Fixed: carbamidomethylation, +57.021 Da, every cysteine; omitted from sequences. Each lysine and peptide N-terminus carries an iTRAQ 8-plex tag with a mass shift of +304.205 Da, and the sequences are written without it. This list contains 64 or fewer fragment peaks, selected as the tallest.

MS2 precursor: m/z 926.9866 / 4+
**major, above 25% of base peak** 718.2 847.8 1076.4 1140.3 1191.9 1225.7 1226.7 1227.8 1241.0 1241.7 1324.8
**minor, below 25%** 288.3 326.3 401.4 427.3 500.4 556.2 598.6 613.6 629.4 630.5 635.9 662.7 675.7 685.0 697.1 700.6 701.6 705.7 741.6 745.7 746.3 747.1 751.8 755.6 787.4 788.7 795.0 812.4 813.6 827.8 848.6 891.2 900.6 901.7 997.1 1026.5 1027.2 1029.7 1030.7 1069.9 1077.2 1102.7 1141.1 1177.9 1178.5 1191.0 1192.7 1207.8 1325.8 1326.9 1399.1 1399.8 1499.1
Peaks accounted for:
288.3 → y2
401.4 → y3
500.4 → y4
613.6 → y11²⁺
629.4 → y5
630.5 → y5 M+1
662.7 → b8²⁺
700.6 → y6
701.6 → y6 M+1
755.6 → b10²⁺
787.4 → b4
812.4 → b11²⁺
827.8 → y15²⁺
847.8 → b12²⁺
900.6 → y8
901.7 → y8 M+1
1026.5 → b15²⁺
1029.7 → y9
1030.7 → y9 M+1
1076.4 → b16²⁺
1191.0 → b18²⁺
1191.9 → y22²⁺
1207.8 → y11-H2O
1225.7 → y11
1226.7 → y11 M+1
1241.0 → b19²⁺
1324.8 → y12
1325.8 → y12 M+1
Potential peptides:
#1 QGCHPFYESVIANPFVTEVPVESLAEVLLR [high]
Monoisotopic mass: 3703.9227 Da | Backbone bonds with an ion: 16 of 29 | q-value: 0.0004

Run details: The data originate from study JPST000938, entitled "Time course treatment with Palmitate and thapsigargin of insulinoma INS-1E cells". The sample was obtained from Rattus rattus. Experimental condition: material: INS-1E insulinoma cells; strain: INS-1E. Proteins were cut into peptides with trypsin. Fragmentation: CID; instrument: LTQ Orbitrap Velos. MS2 resolution: low (0.5 m/z tolerance).